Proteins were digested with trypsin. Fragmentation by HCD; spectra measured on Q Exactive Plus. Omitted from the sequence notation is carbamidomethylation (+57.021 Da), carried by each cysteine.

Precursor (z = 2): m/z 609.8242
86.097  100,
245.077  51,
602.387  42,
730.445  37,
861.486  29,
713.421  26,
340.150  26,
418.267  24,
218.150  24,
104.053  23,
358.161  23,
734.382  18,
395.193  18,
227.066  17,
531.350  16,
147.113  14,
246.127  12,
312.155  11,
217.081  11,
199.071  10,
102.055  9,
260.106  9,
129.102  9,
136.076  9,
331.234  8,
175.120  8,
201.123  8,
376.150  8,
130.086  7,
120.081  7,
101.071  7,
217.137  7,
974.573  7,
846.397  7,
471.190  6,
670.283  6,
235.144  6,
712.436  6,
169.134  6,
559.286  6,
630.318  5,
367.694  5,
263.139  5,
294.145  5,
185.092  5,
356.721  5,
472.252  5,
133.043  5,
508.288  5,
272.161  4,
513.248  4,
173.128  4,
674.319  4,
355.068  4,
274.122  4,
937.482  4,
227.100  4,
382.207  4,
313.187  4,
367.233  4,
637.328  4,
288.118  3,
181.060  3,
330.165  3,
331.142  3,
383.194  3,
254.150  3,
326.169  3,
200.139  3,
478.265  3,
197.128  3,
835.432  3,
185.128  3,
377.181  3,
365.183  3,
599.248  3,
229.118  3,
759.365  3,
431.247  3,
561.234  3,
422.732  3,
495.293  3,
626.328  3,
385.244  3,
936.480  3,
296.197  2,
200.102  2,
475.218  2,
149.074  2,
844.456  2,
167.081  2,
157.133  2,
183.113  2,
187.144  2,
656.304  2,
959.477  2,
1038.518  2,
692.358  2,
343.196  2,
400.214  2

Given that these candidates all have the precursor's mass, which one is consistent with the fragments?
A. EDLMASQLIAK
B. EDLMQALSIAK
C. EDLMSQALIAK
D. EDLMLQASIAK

B. Matches (b and y ions) = 9 for A, 12 for B, 9 for C and 10 for D.

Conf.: 0.99
Explained peaks: immonium L/I (86.10); immonium Q (101.07); a1+ (102.06); immonium M (104.05); y1-H2O+ (129.10); y1-NH3+ (130.09); y1+ (147.11); int AL-CO (157.13); int AL (185.13); int QA (200.10); y2-H2O+ (200.14); y2-NH3+ (201.12); a2+ (217.08); y2+ (218.15); b2-H2O+ (227.07); int DL (229.12); b2+ (245.08); int ALS-H2O (254.15); int MQ (260.11); int ALS (272.16); int QAL (313.19); a3+ (330.17); int MQA (331.14); y3+ (331.23); b3-H2O+ (340.15); y7-H2O++ (356.72); b3+ (358.16); int ALSI (385.24); y4+ (418.27); y8-NH3++ (422.73); y8++ (431.25); b4-H2O+ (471.19); y5+ (531.35); b5-H2O+ (599.25); y6+ (602.39); b6-H2O+ (670.28); y7-H2O+ (712.44); y7-NH3+ (713.42); y7+ (730.45); y8-NH3+ (844.46); y8+ (861.49); y9+ (974.57)